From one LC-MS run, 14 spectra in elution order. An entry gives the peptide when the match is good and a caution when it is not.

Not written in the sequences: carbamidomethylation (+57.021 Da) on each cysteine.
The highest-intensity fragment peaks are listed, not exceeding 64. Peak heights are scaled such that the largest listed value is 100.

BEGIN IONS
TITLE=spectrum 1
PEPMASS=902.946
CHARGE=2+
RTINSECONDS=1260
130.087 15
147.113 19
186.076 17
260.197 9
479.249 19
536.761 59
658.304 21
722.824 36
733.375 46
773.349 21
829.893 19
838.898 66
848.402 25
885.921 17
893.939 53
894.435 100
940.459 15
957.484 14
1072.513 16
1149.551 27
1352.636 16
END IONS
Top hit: RGQTSGRVDDNEETIK
Confidence in the match: 0.90
Annotated peaks: y1-NH3 130.087 | y1 147.113 | y2 260.197 | b9^2 479.249 | b10^2 536.761 | b12^2 658.304 | b13^2 722.824 | y6 733.375 | b14^2 773.349 | b15^2 829.893 | y7 848.402 | parent-H2O^2 893.939 | parent-NH3^2 894.435 | b9-NH3 940.459 | b9 957.484 | b10 1072.513

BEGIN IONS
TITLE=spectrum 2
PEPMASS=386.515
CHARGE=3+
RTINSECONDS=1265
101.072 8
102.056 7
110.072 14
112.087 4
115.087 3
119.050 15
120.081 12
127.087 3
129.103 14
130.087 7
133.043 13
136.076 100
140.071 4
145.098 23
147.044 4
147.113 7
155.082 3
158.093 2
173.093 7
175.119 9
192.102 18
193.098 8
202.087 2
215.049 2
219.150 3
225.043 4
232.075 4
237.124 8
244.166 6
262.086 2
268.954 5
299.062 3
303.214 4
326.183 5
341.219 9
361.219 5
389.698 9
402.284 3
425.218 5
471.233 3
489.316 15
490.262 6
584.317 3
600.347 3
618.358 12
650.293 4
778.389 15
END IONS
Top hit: DTYCDLKSR
Confidence in the match: 0.75
Annotated peaks: imm(R-NH3) 112.087 | imm(C(cam)) 133.043 | imm(Y) 136.076 | y1-NH3 158.093 | y1 175.119 | y6^2 389.698 | y7^2 471.233 | y5-H2O 600.347 | y5 618.358 | y6 778.389

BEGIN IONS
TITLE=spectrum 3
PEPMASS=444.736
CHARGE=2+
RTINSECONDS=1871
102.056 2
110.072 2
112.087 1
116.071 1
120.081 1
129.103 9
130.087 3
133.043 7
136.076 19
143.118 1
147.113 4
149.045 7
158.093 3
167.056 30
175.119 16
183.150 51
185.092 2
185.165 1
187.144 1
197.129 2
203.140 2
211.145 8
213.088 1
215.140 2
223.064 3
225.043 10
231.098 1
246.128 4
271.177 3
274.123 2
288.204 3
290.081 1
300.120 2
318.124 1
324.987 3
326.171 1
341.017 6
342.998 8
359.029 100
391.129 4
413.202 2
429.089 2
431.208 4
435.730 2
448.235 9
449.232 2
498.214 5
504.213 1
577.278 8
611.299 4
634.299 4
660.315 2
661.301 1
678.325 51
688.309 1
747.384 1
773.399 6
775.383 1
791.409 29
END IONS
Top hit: PLTECIR
Confidence in the match: 0.90
Annotated peaks: imm(E) 102.056 | imm(R-NH3) 112.087 | imm(C(cam)) 133.043 | y1-NH3 158.093 | y1 175.119 | a2 183.150 | int. LT-CO 187.144 | int. LT-H2O 197.129 | b2 211.145 | int. TE-H2O 213.088 | int. LT 215.140 | int. TE 231.098 | int. CI-CO 246.128 | y2-NH3 271.177 | int. CI 274.123 | y2 288.204 | int. EC 290.081 | int. TEC 391.129 | y3-NH3 431.208 | parent-H2O^2 435.730 | y3 448.235 | int. LTEC 504.213 | y4 577.278 | y5-H2O 660.315 | y5-NH3 661.301 | y5 678.325 | y6-H2O 773.399 | y6 791.409

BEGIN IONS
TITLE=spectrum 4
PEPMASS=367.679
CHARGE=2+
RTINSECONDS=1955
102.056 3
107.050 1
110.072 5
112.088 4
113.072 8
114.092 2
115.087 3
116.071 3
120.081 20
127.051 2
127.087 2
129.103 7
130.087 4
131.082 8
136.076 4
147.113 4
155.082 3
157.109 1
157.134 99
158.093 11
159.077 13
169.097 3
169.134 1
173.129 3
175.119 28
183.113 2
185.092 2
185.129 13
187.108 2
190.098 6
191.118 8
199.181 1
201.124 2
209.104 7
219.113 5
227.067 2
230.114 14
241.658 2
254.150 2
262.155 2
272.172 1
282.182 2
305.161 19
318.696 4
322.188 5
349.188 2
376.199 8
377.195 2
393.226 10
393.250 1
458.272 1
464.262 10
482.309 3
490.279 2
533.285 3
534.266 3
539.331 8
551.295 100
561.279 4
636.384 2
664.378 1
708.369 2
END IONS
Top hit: not identified

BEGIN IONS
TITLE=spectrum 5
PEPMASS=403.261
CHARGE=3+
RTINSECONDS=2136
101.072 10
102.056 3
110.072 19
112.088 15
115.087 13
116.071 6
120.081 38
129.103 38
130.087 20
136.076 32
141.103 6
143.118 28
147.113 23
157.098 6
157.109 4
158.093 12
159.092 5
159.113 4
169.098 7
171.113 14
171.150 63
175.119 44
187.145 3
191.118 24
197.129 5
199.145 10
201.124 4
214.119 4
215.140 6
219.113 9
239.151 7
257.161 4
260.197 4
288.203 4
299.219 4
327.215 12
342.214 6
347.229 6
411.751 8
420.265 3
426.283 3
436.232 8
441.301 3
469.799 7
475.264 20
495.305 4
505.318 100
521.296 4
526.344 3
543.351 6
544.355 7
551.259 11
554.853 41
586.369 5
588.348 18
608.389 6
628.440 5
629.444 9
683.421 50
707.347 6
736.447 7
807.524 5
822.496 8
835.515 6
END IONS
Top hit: VVAVRPAIQVR
Confidence in the match: 0.99
Annotated peaks: imm(Q) 101.072 | imm(R-NH3) 112.088 | int. PA-CO 141.103 | int. VA-CO 143.118 | y1-H2O 157.109 | y1-NH3 158.093 | int. PA 169.098 | int. VA 171.113 | a2 171.150 | y1 175.119 | b2 199.145 | y2-NH3 257.161 | int. AVR 327.215 | y6^2 342.214 | y7-NH3^2 411.751 | y7^2 420.265 | int. VAVR 426.283 | y8^2 469.799 | y9^2 505.318 | y10^2 554.853 | y5 586.369 | y6 683.421 | y7-NH3 822.496

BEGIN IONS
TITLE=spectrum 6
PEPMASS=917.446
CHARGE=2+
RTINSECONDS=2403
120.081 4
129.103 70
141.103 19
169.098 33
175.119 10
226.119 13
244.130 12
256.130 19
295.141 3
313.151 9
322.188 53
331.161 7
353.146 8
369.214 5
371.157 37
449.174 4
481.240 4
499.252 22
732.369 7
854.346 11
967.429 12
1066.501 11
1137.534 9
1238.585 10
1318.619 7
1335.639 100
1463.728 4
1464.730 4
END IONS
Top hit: unknown

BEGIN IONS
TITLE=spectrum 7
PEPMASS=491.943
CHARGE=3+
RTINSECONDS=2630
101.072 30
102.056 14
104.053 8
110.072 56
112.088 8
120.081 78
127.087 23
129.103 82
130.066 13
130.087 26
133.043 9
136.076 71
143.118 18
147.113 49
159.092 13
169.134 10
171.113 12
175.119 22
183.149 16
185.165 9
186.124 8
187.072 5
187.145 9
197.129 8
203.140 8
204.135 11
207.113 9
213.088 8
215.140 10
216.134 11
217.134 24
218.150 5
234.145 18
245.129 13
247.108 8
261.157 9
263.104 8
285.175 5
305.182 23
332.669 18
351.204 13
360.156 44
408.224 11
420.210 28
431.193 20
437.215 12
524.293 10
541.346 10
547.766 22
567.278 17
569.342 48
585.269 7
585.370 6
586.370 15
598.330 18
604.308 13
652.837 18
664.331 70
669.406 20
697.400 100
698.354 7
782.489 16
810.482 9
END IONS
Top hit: VARIEQIPFDASK
Confidence in the match: 0.99
Annotated peaks: imm(Q) 101.072 | imm(E) 102.056 | imm(R-NH3) 112.088 | imm(F) 120.081 | y1-H2O 129.103 | y1-NH3 130.087 | a2 143.118 | y1 147.113 | b2 171.113 | int. DA 187.072 | y2-H2O 216.134 | int. PF-CO 217.134 | y2 234.145 | int. PF 245.129 | int. FD 263.104 | b5^2 285.175 | y3 305.182 | y6^2 332.669 | int. PFD 360.156 | y4 420.210 | int. PFDA 431.193 | a5 541.346 | y5 567.278 | b5 569.342 | y6 664.331 | a6 669.406 | b6 697.400 | a7 782.489 | b7 810.482

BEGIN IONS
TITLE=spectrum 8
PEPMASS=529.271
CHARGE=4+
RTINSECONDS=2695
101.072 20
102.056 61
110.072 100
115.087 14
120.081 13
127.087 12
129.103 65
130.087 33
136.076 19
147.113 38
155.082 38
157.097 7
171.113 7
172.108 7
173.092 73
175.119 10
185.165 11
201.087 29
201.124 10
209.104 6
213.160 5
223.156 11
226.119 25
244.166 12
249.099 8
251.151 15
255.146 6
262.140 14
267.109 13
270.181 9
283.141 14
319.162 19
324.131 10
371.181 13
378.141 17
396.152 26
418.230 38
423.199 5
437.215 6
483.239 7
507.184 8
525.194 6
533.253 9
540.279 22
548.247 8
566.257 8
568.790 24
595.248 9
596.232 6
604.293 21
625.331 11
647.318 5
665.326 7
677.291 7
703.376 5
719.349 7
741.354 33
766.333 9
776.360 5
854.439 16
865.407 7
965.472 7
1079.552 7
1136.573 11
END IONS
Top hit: AEEEHLGVLGPQLHADVGDK
Confidence in the match: 0.99
Annotated peaks: imm(Q) 101.072 | imm(E) 102.056 | imm(H) 110.072 | int. GP-CO 127.087 | y1-H2O 129.103 | y1-NH3 130.087 | y1 147.113 | int. GP 155.082 | int. GV 157.097 | int. LG 171.113 | a2 173.092 | int. VL-CO 185.165 | b2 201.087 | int. HA 209.104 | int. VL 213.160 | int. HL-CO 223.156 | int. PQ 226.119 | int. EH-H2O 249.099 | int. HL 251.151 | y2 262.140 | int. EH 267.109 | int. LGV 270.181 | int. GPQ 283.141 | y3 319.162 | int. HAD 324.131 | y7^2 371.181 | int. EEH-H2O 378.141 | int. EEH 396.152 | y4 418.230 | int. HADV 423.199 | int. EHLG 437.215 | y9-NH3^2 483.239 | int. EEEH 525.194 | y5 533.253 | y10^2 540.279 | y11^2 568.790 | b5 596.232 | y6 604.293 | y12^2 625.331 | y14^2 703.376 | y7 741.354 | b7 766.333 | y8 854.439 | b8 865.407 | y9-NH3 965.472 | y10 1079.552 | y11 1136.573

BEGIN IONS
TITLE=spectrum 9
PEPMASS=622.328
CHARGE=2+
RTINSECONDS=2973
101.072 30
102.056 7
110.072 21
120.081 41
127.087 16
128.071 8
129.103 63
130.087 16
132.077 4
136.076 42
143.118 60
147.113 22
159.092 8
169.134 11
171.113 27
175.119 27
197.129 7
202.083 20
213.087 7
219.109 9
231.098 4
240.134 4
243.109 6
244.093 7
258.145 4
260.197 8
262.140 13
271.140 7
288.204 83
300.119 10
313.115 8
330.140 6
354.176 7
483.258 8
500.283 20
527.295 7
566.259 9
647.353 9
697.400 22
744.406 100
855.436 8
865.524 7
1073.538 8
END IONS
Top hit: GISNQPFPDLR
Confidence in the match: 0.99
Annotated peaks: imm(Q) 101.072 | imm(F) 120.081 | a2 143.118 | b2 171.113 | y1 175.119 | int. SN 202.083 | int. PD 213.087 | b3-H2O 240.134 | int. NQ 243.109 | b3 258.145 | y2 288.204 | int. SNQ 330.140 | b4-H2O 354.176 | y4-NH3 483.258 | y4 500.283 | y5 647.353 | y6 744.406 | y7-NH3 855.436 | y9 1073.538

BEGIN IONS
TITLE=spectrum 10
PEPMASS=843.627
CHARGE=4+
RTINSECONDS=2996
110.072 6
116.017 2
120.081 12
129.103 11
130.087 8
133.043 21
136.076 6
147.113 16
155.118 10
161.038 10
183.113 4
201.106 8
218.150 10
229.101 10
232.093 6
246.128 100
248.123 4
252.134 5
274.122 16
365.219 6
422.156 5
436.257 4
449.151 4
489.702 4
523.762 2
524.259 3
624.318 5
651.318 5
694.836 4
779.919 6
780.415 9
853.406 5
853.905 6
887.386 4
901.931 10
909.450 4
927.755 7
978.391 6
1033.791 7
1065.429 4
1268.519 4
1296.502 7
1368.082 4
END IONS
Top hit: CINTSP[+15.9949]GFRCEACPPGYSGPTHEGVGMAFAK
Confidence in the match: 0.90
Annotated peaks: imm(H) 110.072 | imm(F) 120.081 | y1-H2O 129.103 | y1-NH3 130.087 | a1 133.043 | imm(Y) 136.076 | y1 147.113 | y3^2 183.113 | y2 218.150 | a2 246.128 | int. PPG 252.134 | b2 274.122 | y3 365.219 | y4 436.257 | y10^2 523.762 | y6 624.318 | y13^2 651.318 | y14^2 694.836 | y8 780.415 | y17^2 853.406 | y17^2 isotope 853.905 | y18^2 901.931 | y9 909.450

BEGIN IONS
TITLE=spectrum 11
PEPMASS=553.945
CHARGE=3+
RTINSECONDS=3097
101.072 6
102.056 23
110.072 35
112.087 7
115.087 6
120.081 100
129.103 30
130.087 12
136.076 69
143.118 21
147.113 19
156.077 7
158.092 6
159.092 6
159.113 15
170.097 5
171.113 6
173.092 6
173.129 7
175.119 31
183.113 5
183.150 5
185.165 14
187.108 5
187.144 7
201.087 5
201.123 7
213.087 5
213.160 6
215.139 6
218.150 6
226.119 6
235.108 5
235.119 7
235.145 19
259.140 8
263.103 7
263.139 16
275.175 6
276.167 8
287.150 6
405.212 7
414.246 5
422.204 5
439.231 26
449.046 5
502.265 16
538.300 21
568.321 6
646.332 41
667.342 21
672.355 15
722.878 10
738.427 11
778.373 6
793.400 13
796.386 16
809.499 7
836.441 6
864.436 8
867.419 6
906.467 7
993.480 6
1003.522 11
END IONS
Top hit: FRNIDFAEEVYTR
Confidence in the match: 0.99
Annotated peaks: imm(E) 102.056 | imm(R-NH3) 112.087 | imm(F) 120.081 | imm(Y) 136.076 | y1-NH3 158.092 | int. AE-CO 173.092 | y1 175.119 | int. AE 201.087 | int. DF-CO 235.108 | int. VY-CO 235.145 | y2-NH3 259.140 | int. DF 263.103 | int. VY 263.139 | y2 276.167 | b2-NH3 287.150 | y3-NH3 422.204 | y3 439.231 | y4 538.300 | b5 646.332 | y5 667.342 | y6-H2O 778.373 | b6 793.400 | y6 796.386 | a7 836.441 | b7 864.436 | y7 867.419 | b8 993.480

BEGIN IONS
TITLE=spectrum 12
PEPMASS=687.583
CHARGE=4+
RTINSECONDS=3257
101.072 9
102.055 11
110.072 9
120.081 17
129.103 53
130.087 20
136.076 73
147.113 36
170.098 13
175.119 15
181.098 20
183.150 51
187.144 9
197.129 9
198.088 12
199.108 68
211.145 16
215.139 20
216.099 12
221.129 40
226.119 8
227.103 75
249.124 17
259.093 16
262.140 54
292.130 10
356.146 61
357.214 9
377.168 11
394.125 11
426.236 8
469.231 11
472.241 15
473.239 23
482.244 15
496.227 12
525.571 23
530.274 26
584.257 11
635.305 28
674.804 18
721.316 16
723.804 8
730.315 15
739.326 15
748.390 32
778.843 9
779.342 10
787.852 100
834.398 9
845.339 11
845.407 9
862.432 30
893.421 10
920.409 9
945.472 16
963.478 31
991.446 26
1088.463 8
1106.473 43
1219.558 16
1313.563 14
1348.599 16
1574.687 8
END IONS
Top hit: KLDDYLNTPLPEEIDANTRGDDDK
Confidence in the match: 0.99
Annotated peaks: imm(E) 102.055 | y1-H2O 129.103 | y1-NH3 130.087 | imm(Y) 136.076 | y1 147.113 | int. TP-H2O 181.098 | int. PL-CO 183.150 | int. NT-H2O 198.088 | int. TP 199.108 | int. PL 211.145 | int. NT 216.099 | int. PE 227.103 | int. EE 259.093 | y2 262.140 | int. PEE 356.146 | b3 357.214 | y3 377.168 | int. DDY 394.125 | int. LNTP 426.236 | int. LPEE 469.231 | b4 472.241 | b8-H2O^2 473.239 | b8^2 482.244 | y9^2 496.227 | y14^3 525.571 | int. PEEID 584.257 | b5 635.305 | y12^2 674.804 | y13-H2O^2 730.315 | y13^2 739.326 | b6 748.390 | y14-H2O^2 778.843 | y14-NH3^2 779.342 | y14^2 787.852 | b7-NH3 845.407 | b7 862.432 | y8 920.409 | b8-H2O 945.472 | b8 963.478 | y9 991.446 | y10-H2O 1088.463 | y10 1106.473 | y11 1219.558 | y12 1348.599 | y14 1574.687

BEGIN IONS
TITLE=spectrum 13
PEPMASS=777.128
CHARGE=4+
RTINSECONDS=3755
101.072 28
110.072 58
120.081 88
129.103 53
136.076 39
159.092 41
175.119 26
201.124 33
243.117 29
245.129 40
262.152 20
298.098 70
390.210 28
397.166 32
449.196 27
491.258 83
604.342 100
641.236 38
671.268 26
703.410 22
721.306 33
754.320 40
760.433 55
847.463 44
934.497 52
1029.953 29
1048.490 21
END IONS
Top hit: CHVEDLQATFSGVHSFQDLSSGVLTQSR
Confidence in the match: 0.99
Annotated peaks: imm(Q) 101.072 | imm(H) 110.072 | imm(F) 120.081 | y1 175.119 | int. LS 201.124 | y2 262.152 | b2 298.098 | y3 390.210 | b3 397.166 | y4 491.258 | y5 604.342 | b5 641.236 | y6 703.410 | b6 754.320 | y7 760.433 | y8 847.463 | y9 934.497 | b18^2 1029.953

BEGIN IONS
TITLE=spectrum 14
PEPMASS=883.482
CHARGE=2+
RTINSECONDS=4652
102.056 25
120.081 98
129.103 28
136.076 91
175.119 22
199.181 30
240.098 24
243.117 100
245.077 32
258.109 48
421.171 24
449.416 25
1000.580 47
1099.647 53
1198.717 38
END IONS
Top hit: QEYFVVAATLQDIIR
Confidence in the match: 0.90
Annotated peaks: imm(E) 102.056 | imm(F) 120.081 | imm(Y) 136.076 | y1 175.119 | b2-H2O 240.098 | b2 258.109 | b3 421.171 | y9 1000.580 | y10 1099.647 | y11 1198.717

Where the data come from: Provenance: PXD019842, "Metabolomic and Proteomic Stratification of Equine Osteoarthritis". Taxonomy: Equus caballus. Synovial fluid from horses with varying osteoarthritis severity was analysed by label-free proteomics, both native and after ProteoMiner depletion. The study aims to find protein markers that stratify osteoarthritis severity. Sample conditions: material: synovial fluid; extract: ProteoMiner depleted. Proteins were subjected to digestion with trypsin. The spectra were recorded on Q Exactive.